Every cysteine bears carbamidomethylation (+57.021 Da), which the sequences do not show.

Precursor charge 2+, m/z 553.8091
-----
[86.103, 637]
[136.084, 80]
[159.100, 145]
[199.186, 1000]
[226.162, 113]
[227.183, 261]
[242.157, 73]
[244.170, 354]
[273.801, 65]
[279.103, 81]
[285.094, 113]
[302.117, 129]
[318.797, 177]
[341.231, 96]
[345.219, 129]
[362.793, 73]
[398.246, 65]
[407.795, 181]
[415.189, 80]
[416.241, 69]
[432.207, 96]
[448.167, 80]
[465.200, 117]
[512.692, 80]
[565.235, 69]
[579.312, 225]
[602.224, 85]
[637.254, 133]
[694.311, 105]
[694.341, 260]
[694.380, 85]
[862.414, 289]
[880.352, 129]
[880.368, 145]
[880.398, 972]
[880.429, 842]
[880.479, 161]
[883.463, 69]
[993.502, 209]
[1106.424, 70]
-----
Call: LIWDYATPK
Confidence: very high, 99%
Calculated mass: 1105.5808 Da
Error: +20.6 ppm
Share of listed intensity explained: 49%
Bonds covered: 7 of 8
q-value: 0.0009
From protein: Apolipophorin (APLP_1, A0A6A4WKX6)
Species: Amphibalanus amphitrite
Neutral mass: 1105.604 Da
Residues the ladder does not order: P8-K9
Annotation:
a2: 199.186
b2: 227.183
y2: 244.170
internal DY: 279.103
internal WD: 302.117
y3: 345.219
y4-H2O: 398.246
y4: 416.241
y7-NH3(2+): 432.207
y5: 579.312
y6: 694.341
y7-H2O: 862.414
y7: 880.429
y8: 993.502

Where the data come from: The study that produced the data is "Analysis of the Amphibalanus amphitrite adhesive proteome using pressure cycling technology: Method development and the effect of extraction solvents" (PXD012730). The origin of the sample is Amphibalanus amphitrite. The sample: material: adhesive (gummy glue). Digestion: trypsin. The spectra were recorded on TripleTOF 5600.